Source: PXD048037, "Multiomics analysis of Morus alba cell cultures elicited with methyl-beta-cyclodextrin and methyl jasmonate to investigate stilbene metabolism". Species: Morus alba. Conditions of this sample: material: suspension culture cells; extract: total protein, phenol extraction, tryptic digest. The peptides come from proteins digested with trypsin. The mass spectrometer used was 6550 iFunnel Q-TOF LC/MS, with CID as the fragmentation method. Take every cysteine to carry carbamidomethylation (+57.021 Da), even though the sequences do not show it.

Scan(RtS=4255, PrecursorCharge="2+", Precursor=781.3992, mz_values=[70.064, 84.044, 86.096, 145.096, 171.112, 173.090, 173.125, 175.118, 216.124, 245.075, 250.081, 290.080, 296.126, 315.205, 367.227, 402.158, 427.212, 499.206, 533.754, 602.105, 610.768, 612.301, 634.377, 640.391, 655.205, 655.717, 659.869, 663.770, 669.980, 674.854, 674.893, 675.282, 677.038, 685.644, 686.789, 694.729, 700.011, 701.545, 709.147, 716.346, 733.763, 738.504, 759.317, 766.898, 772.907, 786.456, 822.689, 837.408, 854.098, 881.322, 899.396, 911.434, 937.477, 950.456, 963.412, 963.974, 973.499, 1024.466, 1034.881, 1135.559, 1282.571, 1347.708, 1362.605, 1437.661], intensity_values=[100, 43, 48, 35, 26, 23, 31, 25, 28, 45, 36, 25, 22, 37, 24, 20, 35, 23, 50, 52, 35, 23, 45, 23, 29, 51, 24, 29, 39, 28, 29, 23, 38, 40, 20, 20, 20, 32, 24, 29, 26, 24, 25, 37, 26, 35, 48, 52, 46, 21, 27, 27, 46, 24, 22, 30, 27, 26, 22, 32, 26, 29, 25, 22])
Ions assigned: y1 +R = 175.118 | y7 = 837.408 | y10 +NAL = 1135.559 | b4 = 427.212 | b6 +NA = 612.301 | y13-NH3++ = 716.346 | imm. P = 70.064 | imm. E-H2O = 84.044 | imm. L/I = 86.096
Hits: {"LPTDNALLEDSAFR": "90%"}
Mods: none; Chemical formula: C68H108N18O24; Precursor error: +3.5 ppm; Intensity explained: 19%; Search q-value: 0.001; Stretches of unproven order: L1-D4, N5-A6, L8-F13